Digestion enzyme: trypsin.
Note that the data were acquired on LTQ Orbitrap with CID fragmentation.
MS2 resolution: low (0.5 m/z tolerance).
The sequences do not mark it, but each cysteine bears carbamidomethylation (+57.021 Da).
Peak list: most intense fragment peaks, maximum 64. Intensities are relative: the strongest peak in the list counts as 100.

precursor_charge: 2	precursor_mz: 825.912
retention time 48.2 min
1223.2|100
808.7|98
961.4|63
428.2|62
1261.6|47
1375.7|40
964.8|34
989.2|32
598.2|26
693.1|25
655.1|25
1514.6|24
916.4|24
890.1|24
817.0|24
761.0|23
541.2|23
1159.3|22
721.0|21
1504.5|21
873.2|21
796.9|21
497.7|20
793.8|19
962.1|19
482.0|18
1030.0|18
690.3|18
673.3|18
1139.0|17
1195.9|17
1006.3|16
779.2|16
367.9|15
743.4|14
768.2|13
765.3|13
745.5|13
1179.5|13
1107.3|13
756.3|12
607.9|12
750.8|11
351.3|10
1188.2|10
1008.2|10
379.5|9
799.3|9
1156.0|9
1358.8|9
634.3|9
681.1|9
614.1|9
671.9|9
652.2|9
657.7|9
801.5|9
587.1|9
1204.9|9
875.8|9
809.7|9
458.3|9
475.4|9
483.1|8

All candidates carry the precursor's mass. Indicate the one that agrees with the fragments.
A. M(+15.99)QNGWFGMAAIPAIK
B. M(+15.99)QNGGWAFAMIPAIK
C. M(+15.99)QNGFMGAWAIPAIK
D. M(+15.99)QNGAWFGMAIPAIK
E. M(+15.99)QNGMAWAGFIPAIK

Candidate B. A count of matched b and y ions gives 7 for A, 12 for B, 7 for C, 8 for D and 8 for E.

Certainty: high
Fragment ions: b11 at 1223.2; y9 at 961.4; y4 at 428.2; y12 at 1261.6; y13 at 1375.7; b8-H2O or y8 at 890.1; precursor-H2O++ at 817.0; b7 at 761.0; y5 at 541.2; b14 at 1504.5; y8-NH3 at 873.2; b6 at 690.3; y7 at 743.4